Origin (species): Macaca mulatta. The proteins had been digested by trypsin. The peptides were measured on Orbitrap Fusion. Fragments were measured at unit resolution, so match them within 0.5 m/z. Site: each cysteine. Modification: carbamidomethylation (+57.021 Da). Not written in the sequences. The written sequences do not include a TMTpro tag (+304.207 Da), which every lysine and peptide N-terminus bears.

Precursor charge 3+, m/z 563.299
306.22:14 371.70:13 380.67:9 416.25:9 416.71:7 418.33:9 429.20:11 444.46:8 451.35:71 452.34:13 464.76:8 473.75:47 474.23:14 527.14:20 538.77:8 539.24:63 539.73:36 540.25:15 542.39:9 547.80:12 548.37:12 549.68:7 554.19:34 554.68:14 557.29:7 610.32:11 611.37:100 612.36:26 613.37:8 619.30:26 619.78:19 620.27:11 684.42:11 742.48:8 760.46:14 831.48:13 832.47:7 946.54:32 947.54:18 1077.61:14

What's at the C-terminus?
That is lysine (K).

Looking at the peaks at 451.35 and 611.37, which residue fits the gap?
The match is cysteine (C) with carbamidomethylation: gap 160.02, residue mass 160.03.

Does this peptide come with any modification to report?
The answer is no.

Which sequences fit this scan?
#1 LGPGMADMCK (prob. 0.99)

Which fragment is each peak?
y1 at 451.35, y2 at 611.37, y2 2+ at 306.22, y4 2+ at 429.20, b1 at 418.33, b5 at 760.46, b5 2+ at 380.67, b6 at 831.48, b6 2+ at 416.25, b7 at 946.54, b7 2+ at 473.75, b8 at 1077.61, b8 2+ at 539.24, b9 2+ at 619.30, y7-H2O 2+ at 549.68, b9-H2O 2+ at 610.32, y3 2+ or b5-H2O 2+ at 371.70, y5 2+ or b7-H2O 2+ at 464.76, y3 or b5-H2O at 742.48, precursor-H2O 3+ at 557.29, y1 13C at 452.34, y2 13C at 612.36, b6 13C at 832.47, b7 13C at 947.54

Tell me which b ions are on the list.
b1, b5, b6, b7, b8 and b9.

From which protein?
Prosaposin (EGK_19750, G7N278), residues 233 to 242; it is shared, with other genes numbering 1.

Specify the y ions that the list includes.
y1, y2 and y4.